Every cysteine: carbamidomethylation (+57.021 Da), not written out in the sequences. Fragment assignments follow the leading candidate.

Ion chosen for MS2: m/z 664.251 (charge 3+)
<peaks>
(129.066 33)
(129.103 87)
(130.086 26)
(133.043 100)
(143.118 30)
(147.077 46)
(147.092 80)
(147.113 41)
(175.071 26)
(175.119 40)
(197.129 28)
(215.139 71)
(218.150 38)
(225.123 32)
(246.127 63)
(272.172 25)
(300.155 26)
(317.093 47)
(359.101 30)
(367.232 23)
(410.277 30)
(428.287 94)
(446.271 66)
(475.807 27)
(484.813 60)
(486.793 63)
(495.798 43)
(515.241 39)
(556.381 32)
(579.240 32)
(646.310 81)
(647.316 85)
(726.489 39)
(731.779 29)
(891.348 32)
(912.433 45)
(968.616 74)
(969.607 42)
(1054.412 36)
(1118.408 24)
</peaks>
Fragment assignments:
| m/z | ion |
|---|---|
| 175.119 | y1 +R |
| 272.172 | y2 +P |
| 579.240 | y4 +M[Oxidation]C |
| 1118.408 | y8 |
| 175.071 | b2 +SS |
| 515.241 | y4-CH4SO |
| 891.348 | y7-CH4SO |
| 1054.412 | y8-CH4SO |
| 317.093 | b3-H2O |
| 147.077 | a2 |
| 133.043 | Imm-C(cam) |
Peptide: SSCIQCHYCTDM[Oxidation]CPR
Confidence: strong, 90%
Alternatives: none
Modifications: oxidation on M12
Molecular formula: C76H119N25O28S5
Neutral mass: 1989.731 Da
Residues the ladder does not order: C3-H7, Y8-D11, M12-C13

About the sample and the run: Proteolysis was carried out with trypsin. The fragmentation method was HCD, and the measurements were made on Q Exactive.